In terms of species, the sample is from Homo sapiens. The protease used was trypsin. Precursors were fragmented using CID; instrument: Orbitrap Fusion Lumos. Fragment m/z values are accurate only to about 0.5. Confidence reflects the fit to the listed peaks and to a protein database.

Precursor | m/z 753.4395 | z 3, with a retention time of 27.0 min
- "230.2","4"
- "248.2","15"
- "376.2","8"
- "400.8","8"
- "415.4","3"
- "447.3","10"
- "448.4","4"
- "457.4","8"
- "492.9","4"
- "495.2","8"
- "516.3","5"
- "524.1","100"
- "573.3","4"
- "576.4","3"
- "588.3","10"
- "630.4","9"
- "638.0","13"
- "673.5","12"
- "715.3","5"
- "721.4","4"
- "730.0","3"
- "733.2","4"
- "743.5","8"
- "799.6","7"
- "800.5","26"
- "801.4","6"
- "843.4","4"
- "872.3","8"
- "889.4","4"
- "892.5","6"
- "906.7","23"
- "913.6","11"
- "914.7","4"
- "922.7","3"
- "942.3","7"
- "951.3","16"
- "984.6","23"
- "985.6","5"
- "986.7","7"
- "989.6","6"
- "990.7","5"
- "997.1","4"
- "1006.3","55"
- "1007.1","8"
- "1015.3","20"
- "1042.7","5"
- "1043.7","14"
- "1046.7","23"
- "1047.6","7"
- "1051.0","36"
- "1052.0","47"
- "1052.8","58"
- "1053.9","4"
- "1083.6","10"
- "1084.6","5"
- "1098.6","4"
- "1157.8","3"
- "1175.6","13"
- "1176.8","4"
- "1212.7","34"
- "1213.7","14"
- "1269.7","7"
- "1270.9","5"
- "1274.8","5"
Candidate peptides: none found